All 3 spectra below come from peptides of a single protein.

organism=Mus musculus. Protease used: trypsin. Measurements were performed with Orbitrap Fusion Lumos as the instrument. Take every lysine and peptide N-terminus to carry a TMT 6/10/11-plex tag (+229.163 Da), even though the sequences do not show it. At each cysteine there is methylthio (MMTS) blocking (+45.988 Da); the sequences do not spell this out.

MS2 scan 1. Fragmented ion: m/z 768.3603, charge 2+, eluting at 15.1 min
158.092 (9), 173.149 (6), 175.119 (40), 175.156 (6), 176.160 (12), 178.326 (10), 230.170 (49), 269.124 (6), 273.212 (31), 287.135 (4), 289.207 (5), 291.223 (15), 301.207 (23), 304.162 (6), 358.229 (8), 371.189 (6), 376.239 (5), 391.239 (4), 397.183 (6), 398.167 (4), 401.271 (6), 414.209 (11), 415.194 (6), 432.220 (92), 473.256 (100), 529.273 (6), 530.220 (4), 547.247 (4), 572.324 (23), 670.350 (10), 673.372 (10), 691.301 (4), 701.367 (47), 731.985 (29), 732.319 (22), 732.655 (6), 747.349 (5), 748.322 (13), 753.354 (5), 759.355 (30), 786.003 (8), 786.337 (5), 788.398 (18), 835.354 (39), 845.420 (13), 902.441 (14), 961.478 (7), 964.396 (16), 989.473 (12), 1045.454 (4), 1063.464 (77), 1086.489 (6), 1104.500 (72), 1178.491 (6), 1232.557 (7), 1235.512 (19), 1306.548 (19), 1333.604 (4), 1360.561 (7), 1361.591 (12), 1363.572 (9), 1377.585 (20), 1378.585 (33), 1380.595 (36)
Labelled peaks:
| m/z | ion |
|---|---|
| 175.119 | y(1) +R |
| 304.162 | y(2) +E |
| 432.220 | y(3) +Q |
| 547.247 | y(4) +D |
| 691.301 | y(6) +GS |
| 748.322 | y(7) +G |
| 835.354 | y(8) +S |
| 964.396 | y(9) +Q(deam) |
| 1063.464 | y(10) +V |
| 1178.491 | y(11) +D |
| 1235.512 | y(12) +G |
| 301.207 | b(1) +A |
| 358.229 | b(2) +G |
| 473.256 | b(3) +D |
| 572.324 | b(4) +V |
| 701.367 | b(5) +Q(deam) |
| 788.398 | b(6) +S |
| 845.420 | b(7) +G |
| 902.441 | b(8) +G |
| 989.473 | b(9) +S |
| 1104.500 | b(10) +D |
| 1232.557 | b(11) +Q |
| 1361.591 | b(12) +E |
| 158.092 | y(1)-NH3 |
| 287.135 | y(2)-NH3 |
| 414.209 | y(3)-H2O |
| 415.194 | y(3)-NH3 |
| 530.220 | y(4)-NH3 |
| 1045.454 | y(10)-H2O |
| 1086.489 | b(10)-H2O |
| 273.212 | a(1) |
| 673.372 | a(5) |
| 961.478 | a(9) |
| 1333.604 | a(12) |
| 759.355 | parent-H2O++ |
| 230.170 | intact tag |
First choice: AGDVQ(deam)SGGSDQER (0.99)

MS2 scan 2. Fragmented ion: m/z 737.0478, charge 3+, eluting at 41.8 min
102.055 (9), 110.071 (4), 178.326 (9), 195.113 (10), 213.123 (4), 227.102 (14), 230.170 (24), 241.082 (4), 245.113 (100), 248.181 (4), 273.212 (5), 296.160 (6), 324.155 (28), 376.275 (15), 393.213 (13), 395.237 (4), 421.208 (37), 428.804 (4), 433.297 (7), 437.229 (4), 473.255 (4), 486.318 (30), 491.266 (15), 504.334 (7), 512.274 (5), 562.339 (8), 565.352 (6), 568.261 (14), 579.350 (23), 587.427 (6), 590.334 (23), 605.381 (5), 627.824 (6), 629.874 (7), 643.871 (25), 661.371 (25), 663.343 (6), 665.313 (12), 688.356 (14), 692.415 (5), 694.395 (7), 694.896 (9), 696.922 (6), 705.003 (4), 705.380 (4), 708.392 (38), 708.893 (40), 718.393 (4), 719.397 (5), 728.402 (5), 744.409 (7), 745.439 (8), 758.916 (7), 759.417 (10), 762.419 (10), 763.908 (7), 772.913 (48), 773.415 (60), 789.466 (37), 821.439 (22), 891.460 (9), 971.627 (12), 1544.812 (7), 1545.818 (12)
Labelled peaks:
| m/z | ion |
|---|---|
| 245.113 | y(2) +PE |
| 568.261 | y(5) +PPE |
| 665.313 | y(6) +P |
| 587.427 | b(1) +K |
| 428.804 | b(4)++ +LGV |
| 971.627 | b(5) +D |
| 486.318 | b(5)++ |
| 579.350 | b(7)++ +GE |
| 643.871 | b(8)++ +E |
| 708.392 | b(9)++ +E |
| 1544.812 | b(10) +E |
| 772.913 | b(10)++ |
| 821.439 | b(11)++ +P |
| 227.102 | y(2)-H2O |
| 763.908 | b(10)-H2O++ |
| 324.155 | int. EPP |
| 421.208 | int. EPPP |
| 102.055 | immonium E |
| 230.170 | intact tag |
| 708.893 | b(9)++ isotope |
| 773.415 | b(10)++ isotope |
| 1545.818 | b(10) isotope |
First choice: KLGVDGEEEEPPPEPE (0.99)

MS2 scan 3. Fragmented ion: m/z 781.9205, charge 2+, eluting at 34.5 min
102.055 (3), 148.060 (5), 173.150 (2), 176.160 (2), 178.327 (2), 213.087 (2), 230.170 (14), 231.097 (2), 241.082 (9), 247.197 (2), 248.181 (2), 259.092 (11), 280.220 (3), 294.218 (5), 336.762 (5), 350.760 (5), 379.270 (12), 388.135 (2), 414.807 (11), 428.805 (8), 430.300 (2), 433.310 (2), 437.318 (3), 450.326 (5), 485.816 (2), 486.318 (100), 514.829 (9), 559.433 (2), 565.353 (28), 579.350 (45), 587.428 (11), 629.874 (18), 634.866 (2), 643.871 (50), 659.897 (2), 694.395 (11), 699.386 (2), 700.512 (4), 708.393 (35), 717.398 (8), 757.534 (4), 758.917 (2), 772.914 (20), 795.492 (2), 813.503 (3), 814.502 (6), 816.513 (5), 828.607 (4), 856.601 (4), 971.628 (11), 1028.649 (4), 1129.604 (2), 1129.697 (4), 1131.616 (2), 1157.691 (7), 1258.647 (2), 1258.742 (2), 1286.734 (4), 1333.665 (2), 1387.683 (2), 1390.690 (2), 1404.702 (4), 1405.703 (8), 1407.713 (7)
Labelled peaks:
| m/z | ion |
|---|---|
| 148.060 | y(1) +E |
| 587.428 | b(1) +K |
| 700.512 | b(2) +L |
| 757.534 | b(3) +G |
| 856.601 | b(4) +V |
| 971.628 | b(5) +D |
| 486.318 | b(5)++ |
| 1028.649 | b(6) +G |
| 514.829 | b(6)++ |
| 1157.691 | b(7) +E |
| 579.350 | b(7)++ |
| 1286.734 | b(8) +E |
| 643.871 | b(8)++ |
| 708.393 | b(9)++ +E |
| 259.092 | y(2)-H2O |
| 388.135 | y(3)-H2O |
| 634.866 | b(8)-H2O++ |
| 699.386 | b(9)-H2O++ |
| 559.433 | a(1) |
| 828.607 | a(4) |
| 1129.697 | a(7) |
| 1258.742 | a(8) |
| 772.914 | parent-H2O++ |
| 102.055 | immonium E |
| 230.170 | intact tag |
First choice: KLGVDGEEEE (0.99)

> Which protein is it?
Ryanodine receptor 1 (Ryr1, E9PZQ0).